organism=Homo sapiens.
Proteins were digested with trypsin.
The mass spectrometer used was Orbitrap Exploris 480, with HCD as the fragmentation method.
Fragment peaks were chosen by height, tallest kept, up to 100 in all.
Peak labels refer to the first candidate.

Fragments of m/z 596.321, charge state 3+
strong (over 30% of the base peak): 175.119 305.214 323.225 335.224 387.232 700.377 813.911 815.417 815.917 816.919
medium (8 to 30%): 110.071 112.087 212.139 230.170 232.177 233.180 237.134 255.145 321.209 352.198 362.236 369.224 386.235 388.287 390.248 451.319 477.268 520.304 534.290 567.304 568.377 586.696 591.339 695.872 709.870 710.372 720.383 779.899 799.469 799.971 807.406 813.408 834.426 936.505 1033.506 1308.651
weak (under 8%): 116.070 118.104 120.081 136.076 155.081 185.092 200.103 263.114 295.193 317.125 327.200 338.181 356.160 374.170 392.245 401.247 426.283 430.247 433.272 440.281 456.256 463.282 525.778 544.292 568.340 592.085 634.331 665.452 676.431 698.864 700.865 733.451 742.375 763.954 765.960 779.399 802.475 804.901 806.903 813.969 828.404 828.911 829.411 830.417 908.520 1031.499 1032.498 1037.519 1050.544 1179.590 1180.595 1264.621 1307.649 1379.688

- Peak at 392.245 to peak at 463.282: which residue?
  Taking the difference yields 71.037, in agreement with alanine (A), residue mass 71.037.

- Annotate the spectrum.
  y6+ (700.377), cleaved tag (305.214), y1+ (175.119), y8-NH3+ (936.505), b5+ (720.383), b11++ 13C (710.372), y3-NH3+ (352.198), b4+ (591.339), y9++ (534.290), b11++ (709.870), imm R-NH3 (112.087), y3+ (369.224), b3+ (520.304), b6+ (834.426), y8++ (477.268), y2-NH3+ (255.145), y12-NH3+ 13C (1308.651), y9-NH3+ (1050.544), y4+ (456.256), y12-NH3+ (1307.649), b11-H2O++ (700.865), b8++ (544.292), y9-NH3++ (525.778), y10-NH3+ 13C (1180.595), y10-NH3+ (1179.590), b2+ (463.282), b1+ (392.245), imm F (120.081), y11++ (634.331), AGA internal (200.103)

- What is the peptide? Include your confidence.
  [TMTpro]-SAGAENPRPFSPPR, 0.99

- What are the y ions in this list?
  y1, y3, y4, y6, y8, y9 and y11.